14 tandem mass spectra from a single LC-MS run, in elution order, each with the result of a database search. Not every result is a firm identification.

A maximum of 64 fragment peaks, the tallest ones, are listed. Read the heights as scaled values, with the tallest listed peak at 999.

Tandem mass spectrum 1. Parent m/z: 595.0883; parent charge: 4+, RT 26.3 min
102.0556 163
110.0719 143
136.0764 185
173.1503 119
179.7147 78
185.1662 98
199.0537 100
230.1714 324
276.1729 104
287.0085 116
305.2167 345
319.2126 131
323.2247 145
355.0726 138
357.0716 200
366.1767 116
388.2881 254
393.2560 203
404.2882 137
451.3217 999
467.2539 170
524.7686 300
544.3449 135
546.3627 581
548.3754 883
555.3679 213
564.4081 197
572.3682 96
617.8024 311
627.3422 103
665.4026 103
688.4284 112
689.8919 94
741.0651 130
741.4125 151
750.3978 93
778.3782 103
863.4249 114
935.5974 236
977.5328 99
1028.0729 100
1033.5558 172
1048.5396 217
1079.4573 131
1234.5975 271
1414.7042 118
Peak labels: 102.0556 = imm(E) | 136.0764 = imm(Y) | 305.2167 = whole tag | 451.3217 = y1 | 467.2539 = b5 2+ | 524.7686 = b6 2+ | 548.3754 = y2 | 572.3682 = y4 2+ | 617.8024 = b8 2+ | 665.4026 = y6 2+ | 1048.5396 = b6 | 1234.5975 = b8
Likeliest peptide: [+304.2071]-LRDEDDADYK[+304.2071]PK[+304.2071]
P(correct): 0.90
Could also be: none in contention
Formula: C86[13C]21H172N20[15N]6O33 | Source protein: DNA topoisomerase 1 (Top1, Q04750) | Protein positions: 141-152 | Measured neutral mass: 2376.324 Da

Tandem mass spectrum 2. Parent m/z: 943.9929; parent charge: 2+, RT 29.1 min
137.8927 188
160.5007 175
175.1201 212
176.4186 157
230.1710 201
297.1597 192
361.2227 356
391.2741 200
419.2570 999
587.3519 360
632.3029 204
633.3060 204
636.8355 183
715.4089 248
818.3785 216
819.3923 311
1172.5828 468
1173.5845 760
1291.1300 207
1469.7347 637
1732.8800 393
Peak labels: 175.1201 = y1 | 297.1597 = internal PAQ | 361.2227 = y3 | 419.2570 = b1 | 587.3519 = b3 | 715.4089 = b4 | 818.3785 = y8 | 1172.5828 = y12
Likeliest peptide: [+304.2071]-NPAQPASVPGGMDVSR
P(correct): 0.90
Could also be: none in contention
Formula: C73[13C]7H132N22[15N]2O26S | Source protein: Glutamyl-tRNA(Gln) amidotransferase subunit A, mitochondrial (Qrsl1, Q9CZN8) | Protein positions: 257-272 | Measured neutral mass: 1885.971 Da

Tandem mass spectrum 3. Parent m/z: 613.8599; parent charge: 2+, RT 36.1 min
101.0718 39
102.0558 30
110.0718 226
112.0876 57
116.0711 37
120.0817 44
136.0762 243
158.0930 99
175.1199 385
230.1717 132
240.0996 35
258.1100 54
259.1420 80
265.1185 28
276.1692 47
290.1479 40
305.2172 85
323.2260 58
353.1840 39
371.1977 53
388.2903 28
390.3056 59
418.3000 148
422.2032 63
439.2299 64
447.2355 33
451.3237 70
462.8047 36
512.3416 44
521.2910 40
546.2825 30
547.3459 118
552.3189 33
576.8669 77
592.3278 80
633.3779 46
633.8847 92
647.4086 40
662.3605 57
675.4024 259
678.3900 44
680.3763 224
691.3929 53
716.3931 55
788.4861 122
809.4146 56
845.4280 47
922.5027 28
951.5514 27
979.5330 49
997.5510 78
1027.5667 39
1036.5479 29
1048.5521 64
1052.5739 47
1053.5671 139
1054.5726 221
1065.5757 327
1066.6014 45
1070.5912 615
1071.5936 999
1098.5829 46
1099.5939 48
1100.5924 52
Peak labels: 101.0718 = imm(Q) | 102.0558 = imm(E) | 112.0876 = imm(R-NH3) | 136.0762 = imm(Y) | 158.0930 = y1-NH3 | 175.1199 = y1 | 259.1420 = y2-NH3 | 276.1692 = y2 | 305.2172 = whole tag | 390.3056 = a1 | 418.3000 = b1 | 422.2032 = y3-NH3 | 439.2299 = y3 | 547.3459 = b2 | 552.3189 = y4 | 647.4086 = a3 | 662.3605 = y5-H2O | 675.4024 = b3 | 680.3763 = y5 | 788.4861 = b4 | 809.4146 = y6 | 951.5514 = b5
Likeliest peptide: [+304.2071]-LEQLYTR
P(correct): 0.99
Could also be: none in contention
Formula: C49[13C]7H92N12[15N]2O16 | Measured neutral mass: 1225.705 Da

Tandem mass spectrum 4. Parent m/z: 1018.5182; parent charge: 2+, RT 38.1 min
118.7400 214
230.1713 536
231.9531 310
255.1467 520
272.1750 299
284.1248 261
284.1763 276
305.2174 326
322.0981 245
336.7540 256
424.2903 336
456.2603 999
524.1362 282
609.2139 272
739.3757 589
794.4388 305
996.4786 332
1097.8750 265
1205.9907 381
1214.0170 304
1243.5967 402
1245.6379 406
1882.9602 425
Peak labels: 255.1467 = y2-NH3 | 272.1750 = y2 | 284.1248 = internal EGP | 424.2903 = a1 | 456.2603 = y4 | 739.3757 = y7 | 794.4388 = b4
Likeliest peptide: [+304.2071]-FQVDISSSEGPEPSPR
P(correct): 0.90
Could also be: none in contention
Formula: C82[13C]7H139N21[15N]2O31 | Source protein: Serine/threonine-protein kinase BRSK1 (Brsk1, Q5RJI5) | Protein positions: 663-678 | Measured neutral mass: 2035.022 Da

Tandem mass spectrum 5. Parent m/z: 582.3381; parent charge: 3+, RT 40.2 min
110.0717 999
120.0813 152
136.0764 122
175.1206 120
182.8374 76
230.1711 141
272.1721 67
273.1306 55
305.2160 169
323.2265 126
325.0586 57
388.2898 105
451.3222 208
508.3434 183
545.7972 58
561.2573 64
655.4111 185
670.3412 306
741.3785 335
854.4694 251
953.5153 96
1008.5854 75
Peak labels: 110.0717 = imm(H) | 120.0813 = imm(F) | 136.0764 = imm(Y) | 305.2160 = whole tag | 451.3222 = y1 | 508.3434 = y2 | 545.7972 = b7 2+ | 655.4111 = y3 | 670.3412 = b3 | 741.3785 = b4 | 854.4694 = b5
Likeliest peptide: [+304.2071]-SYDALVHFGK[+304.2071]
P(correct): 0.99
Could also be: none in contention
Formula: C69[13C]14H127N15[15N]4O21 | Source protein: Receptor expression-enhancing protein 1 (Reep1, Q8BGH4) | Protein positions: 114-123 | Measured neutral mass: 1743.992 Da

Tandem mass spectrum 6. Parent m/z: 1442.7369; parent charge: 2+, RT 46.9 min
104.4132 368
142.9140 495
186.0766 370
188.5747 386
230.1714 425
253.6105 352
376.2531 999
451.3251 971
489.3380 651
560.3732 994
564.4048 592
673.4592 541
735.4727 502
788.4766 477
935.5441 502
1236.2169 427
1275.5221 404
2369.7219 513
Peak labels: 376.2531 = b1 | 451.3251 = y1 | 489.3380 = b2 | 560.3732 = b3 | 564.4048 = y2 | 673.4592 = b4 | 735.4727 = y4 | 788.4766 = b5 | 935.5441 = y6
Likeliest peptide: [+304.2071]-ALALDSC[+57.0215]EEYFTTGSAEGNIK[+304.2071]
P(correct): 0.90
Could also be: none in contention
Formula: C113[13C]14H200N26[15N]4O43S | Source protein: DmX-like protein 2 (Dmxl2, Q8BPN8) | Protein positions: 2943-2963 | Measured neutral mass: 2883.459 Da

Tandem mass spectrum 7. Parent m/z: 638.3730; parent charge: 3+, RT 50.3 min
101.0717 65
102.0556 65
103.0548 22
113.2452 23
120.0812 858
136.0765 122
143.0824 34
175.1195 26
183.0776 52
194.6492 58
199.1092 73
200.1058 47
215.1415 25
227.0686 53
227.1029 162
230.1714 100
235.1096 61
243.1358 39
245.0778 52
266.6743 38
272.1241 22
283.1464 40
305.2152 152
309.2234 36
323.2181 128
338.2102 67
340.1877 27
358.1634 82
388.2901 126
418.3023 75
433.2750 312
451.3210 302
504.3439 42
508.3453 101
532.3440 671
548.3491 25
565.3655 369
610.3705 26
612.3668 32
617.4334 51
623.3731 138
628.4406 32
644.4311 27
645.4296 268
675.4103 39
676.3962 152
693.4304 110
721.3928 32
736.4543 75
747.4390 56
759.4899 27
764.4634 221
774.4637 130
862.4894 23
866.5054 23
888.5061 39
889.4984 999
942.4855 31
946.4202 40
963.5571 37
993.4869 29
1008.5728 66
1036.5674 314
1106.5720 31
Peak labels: 101.0717 = imm(Q) | 102.0556 = imm(E) | 120.0812 = imm(F) | 200.1058 = internal AQ | 215.1415 = internal IE-CO | 227.0686 = internal ED-H2O | 243.1358 = internal IE | 245.0778 = internal ED | 305.2152 = whole tag | 358.1634 = internal IED | 433.2750 = b1 | 451.3210 = y1 | 504.3439 = a2 | 532.3440 = b2 | 565.3655 = y2 | 617.4334 = a3 | 645.4296 = b3 | 675.4103 = y3-H2O | 676.3962 = y3-NH3 | 693.4304 = y3 | 747.4390 = y4-NH3 | 764.4634 = y4 | 889.4984 = b5 | 1008.5728 = a6 | 1036.5674 = b6
Likeliest peptide: [+304.2071]-QVIEDFIAQNK[+304.2071]
P(correct): 0.99
Could also be: none in contention
Formula: C74[13C]14H143N17[15N]4O25 | Source protein: DnaJ homolog subfamily C member 16 (Dnajc16, Q80TN4) | Protein positions: 346-356 | Measured neutral mass: 1912.097 Da

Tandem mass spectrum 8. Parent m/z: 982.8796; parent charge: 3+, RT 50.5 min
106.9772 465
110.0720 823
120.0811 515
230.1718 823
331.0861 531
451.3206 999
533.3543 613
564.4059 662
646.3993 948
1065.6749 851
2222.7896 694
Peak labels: 120.0811 = imm(F) | 451.3206 = y1 | 533.3543 = b4 2+ | 564.4059 = y2 | 646.3993 = b6 2+
Likeliest peptide: [+304.2071]-K[+304.2071]TLNPEFNEEFFYDIK[+304.2071]
P(correct): 0.90
Could also be: none in contention
Formula: C120[13C]21H211N23[15N]6O38 | Source protein: Rabphilin-3A (Rph3a, P47708) | Protein positions: 598-613 | Measured neutral mass: 2945.617 Da

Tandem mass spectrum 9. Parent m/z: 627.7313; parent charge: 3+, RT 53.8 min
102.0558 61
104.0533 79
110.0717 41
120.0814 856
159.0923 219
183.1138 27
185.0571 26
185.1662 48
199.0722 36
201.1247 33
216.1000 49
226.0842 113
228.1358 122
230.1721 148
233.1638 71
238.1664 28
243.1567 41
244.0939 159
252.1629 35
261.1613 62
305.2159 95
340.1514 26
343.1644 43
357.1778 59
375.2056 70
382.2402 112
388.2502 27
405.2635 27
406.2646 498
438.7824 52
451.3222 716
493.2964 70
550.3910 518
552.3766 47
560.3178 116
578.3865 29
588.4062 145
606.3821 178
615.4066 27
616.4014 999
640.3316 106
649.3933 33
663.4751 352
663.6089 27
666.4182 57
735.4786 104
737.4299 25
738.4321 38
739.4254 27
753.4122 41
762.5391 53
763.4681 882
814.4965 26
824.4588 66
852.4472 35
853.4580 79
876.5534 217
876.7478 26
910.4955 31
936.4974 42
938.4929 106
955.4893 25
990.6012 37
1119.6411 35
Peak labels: 102.0558 = imm(E) | 120.0814 = imm(F) | 216.1000 = internal NE-CO | 226.0842 = internal NE-H2O | 228.1358 = internal LN | 233.1638 = internal IF-CO | 244.0939 = internal NE | 261.1613 = internal IF | 305.2159 = whole tag | 343.1644 = internal NEV | 357.1778 = internal LNE | 375.2056 = internal FLN | 406.2646 = b1 | 451.3222 = y1 | 550.3910 = y2 | 588.4062 = a3 | 616.4014 = b3 | 663.4751 = y3 | 735.4786 = a4 | 762.5391 = y4 | 763.4681 = b4 | 876.5534 = b5 | 990.6012 = b6 | 1119.6411 = b7
Likeliest peptide: [+304.2071]-TPIFLNEVLVK[+304.2071]
P(correct): 0.99
Could also be: none in contention
Formula: C77[13C]14H151N15[15N]4O22 | Measured neutral mass: 1880.172 Da

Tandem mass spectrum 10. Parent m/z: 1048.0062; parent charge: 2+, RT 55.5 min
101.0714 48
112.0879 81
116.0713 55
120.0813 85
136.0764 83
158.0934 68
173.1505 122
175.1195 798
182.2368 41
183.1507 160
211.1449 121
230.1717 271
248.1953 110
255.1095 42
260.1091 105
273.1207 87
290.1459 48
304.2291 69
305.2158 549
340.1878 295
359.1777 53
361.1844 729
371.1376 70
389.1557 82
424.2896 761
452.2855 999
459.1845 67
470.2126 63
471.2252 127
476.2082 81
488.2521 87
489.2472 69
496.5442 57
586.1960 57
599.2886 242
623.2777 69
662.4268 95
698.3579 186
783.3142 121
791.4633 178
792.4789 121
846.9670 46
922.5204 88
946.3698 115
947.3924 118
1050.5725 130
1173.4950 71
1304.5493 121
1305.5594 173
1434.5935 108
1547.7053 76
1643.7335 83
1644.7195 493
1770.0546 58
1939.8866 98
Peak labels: 101.0714 = imm(Q) | 112.0879 = imm(R-NH3) | 120.0813 = imm(F) | 136.0764 = imm(Y) | 158.0934 = y1-NH3 | 175.1195 = y1 | 183.1507 = internal PL-CO | 211.1449 = internal PL | 260.1091 = internal MQ | 273.1207 = y2-NH3 | 290.1459 = y2 | 305.2158 = whole tag | 340.1878 = internal PLE | 359.1777 = internal MQV | 361.1844 = y3 | 424.2896 = a1 | 452.2855 = b1 | 459.1845 = y4-NH3 | 471.2252 = internal PLEM | 476.2082 = y4 | 586.1960 = internal YC[+57.0215]FD | 599.2886 = internal PLEMQ | 623.2777 = y5 | 662.4268 = b3 | 698.3579 = internal PLEMQV | 783.3142 = y6 | 791.4633 = b4 | 922.5204 = b5 | 946.3698 = y7 | 1050.5725 = b6 | 1173.4950 = y9 | 1304.5493 = y10 | 1305.5594 = y10 iso1 | 1643.7335 = y13
Likeliest peptide: [+304.2071]-FPLEMQVYC[+57.0215]FDADR
P(correct): 0.99
Could also be: none in contention
Formula: C88[13C]7H140N20[15N]2O27S2 | Source protein: Receptor-type tyrosine-protein phosphatase zeta (Ptprz1, B9EKR1) | Protein positions: 149-162 | Measured neutral mass: 2093.998 Da

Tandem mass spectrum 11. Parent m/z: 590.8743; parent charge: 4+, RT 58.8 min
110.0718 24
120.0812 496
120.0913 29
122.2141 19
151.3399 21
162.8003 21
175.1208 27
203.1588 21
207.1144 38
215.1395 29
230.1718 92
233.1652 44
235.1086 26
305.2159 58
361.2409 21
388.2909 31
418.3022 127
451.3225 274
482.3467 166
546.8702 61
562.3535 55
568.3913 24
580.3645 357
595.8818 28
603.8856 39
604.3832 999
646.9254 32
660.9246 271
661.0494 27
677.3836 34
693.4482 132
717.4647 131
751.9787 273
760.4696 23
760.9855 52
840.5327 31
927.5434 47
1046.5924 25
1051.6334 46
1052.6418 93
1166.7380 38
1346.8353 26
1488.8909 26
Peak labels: 120.0812 = imm(F) | 207.1144 = internal SF-CO | 235.1086 = internal SF | 305.2159 = whole tag | 418.3022 = b1 | 451.3225 = y1 | 482.3467 = b3 2+ | 546.8702 = b4 2+ | 562.3535 = y2-H2O | 580.3645 = y2 | 604.3832 = b5 2+ | 660.9246 = b6 2+ | 677.3836 = internal K[+304.2071]ED | 693.4482 = y3 | 717.4647 = b7 2+ | 751.9787 = b8-H2O 2+ | 760.9855 = b8 2+ | 927.5434 = y5
Likeliest peptide: [+304.2071]-ILK[+304.2071]EDILSFLEK[+304.2071]
P(correct): 0.99
Could also be: none in contention
Formula: C92[13C]21H189N17[15N]6O29 | Source protein: Lipoamide acyltransferase component of branched-chain alpha-keto acid dehydrogenase complex, mitochondrial (Dbt, P53395) | Protein positions: 200-211 | Measured neutral mass: 2359.468 Da

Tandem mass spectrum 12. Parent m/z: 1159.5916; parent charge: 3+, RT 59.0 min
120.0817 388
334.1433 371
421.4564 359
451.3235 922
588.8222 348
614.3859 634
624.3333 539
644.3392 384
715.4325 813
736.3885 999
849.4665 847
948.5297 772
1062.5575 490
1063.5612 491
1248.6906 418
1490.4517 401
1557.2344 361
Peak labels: 120.0817 = imm(F) | 334.1433 = internal FGE | 451.3235 = y1 | 614.3859 = y2 | 715.4325 = y3 | 736.3885 = b4 | 849.4665 = b5 | 948.5297 = b6 | 1062.5575 = b7 | 1063.5612 = b7 iso1
Likeliest peptide: [+304.2071]-GMWGLVNNAGISTFGEVEFTSMETYK[+304.2071]
P(correct): 0.90
Could also be: none in contention
Formula: C144[13C]14H240N32[15N]4O47S2 | Source protein: D-beta-hydroxybutyrate dehydrogenase, mitochondrial (Bdh1, Q80XN0) | Protein positions: 137-162 | Measured neutral mass: 3475.753 Da

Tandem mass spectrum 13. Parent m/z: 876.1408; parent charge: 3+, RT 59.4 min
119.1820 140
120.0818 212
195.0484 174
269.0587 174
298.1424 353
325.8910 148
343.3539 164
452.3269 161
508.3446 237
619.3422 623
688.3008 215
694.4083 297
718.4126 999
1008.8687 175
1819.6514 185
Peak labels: 120.0818 = imm(F) | 298.1424 = internal PAE | 508.3446 = y2 | 619.3422 = b3 | 694.4083 = y4 | 718.4126 = b4
Likeliest peptide: [+304.2071]-QADVPAEFQDLVDSIADGK[+304.2071]
P(correct): 0.60
Could also be: anything else 0.40
Measured neutral mass: 2625.401 Da

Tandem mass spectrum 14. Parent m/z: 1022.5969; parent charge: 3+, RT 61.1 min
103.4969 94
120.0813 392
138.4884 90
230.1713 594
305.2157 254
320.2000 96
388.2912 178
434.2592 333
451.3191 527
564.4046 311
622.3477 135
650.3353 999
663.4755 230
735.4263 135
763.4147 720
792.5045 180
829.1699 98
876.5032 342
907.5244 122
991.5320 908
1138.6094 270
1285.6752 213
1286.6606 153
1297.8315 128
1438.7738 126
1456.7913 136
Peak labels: 120.0813 = imm(F) | 305.2157 = whole tag | 434.2592 = b1 | 451.3191 = y1 | 564.4046 = y2 | 622.3477 = a3 | 650.3353 = b3 | 663.4755 = y3 | 735.4263 = a4 | 763.4147 = b4 | 792.5045 = y4 | 876.5032 = b5 | 907.5244 = y5 | 991.5320 = b6 | 1138.6094 = b7 | 1285.6752 = b8
Likeliest peptide: [+304.2071]-ESEIIDFFLGASLK[+304.2071]DEVLK[+304.2071]
P(correct): 0.99
Could also be: none in contention
Formula: C123[13C]21H232N24[15N]6O41 | Source protein: Small ribosomal subunit protein uS5 (Rps2, P25444) | Protein positions: 90-108 | Measured neutral mass: 3064.769 Da

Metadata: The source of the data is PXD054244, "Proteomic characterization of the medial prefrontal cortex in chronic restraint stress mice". Sample from Mus musculus. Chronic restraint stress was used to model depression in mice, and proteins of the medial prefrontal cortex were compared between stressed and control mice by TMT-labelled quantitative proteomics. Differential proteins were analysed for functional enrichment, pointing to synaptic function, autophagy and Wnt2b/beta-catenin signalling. Conditions of this sample: material: medial prefrontal cortex. The digesting enzyme was trypsin. Acquisition was done on Orbitrap Fusion Lumos.